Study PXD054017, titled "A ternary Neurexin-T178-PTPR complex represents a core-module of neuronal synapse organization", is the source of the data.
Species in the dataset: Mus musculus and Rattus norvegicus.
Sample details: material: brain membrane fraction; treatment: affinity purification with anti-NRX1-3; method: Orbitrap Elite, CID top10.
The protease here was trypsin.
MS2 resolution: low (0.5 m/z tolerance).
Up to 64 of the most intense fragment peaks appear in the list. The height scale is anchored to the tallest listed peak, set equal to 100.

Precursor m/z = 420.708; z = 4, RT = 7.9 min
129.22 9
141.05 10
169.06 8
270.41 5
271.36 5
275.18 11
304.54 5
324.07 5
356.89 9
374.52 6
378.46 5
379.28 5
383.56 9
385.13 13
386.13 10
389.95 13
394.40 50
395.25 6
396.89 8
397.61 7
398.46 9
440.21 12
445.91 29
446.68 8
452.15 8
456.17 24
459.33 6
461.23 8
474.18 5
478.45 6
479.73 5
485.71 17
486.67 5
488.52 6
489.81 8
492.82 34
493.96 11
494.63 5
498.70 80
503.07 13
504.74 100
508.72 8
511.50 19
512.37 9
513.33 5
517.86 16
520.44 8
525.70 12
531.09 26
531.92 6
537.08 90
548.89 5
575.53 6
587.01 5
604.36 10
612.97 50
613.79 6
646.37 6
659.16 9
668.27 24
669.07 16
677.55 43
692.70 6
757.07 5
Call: APGTEGQQHQANGEKK (99%)
PTMs: none | Chemical formula: C68H110N24O26 | Backbone bonds with an ion: 10 of 15 | Source protein: Protein lifeguard 2 (Faim2, Q8K097) | Location: 12-27 | Precursor neutral mass: 1678.803 Da
Interpreted peaks: 141.05 (a2), 169.06 (b2), 275.18 (y2), 385.13 (b8²⁺), 456.17 (b5 or y8²⁺), 461.23 (y4), 485.71 (y13³⁺), 504.74 (y14³⁺), 508.72 (b10-H2O²⁺), 517.86 (b10²⁺), 520.44 (y9²⁺), 537.08 (y15³⁺), 612.97 (y11²⁺), 646.37 (y6), 677.55 (y12²⁺)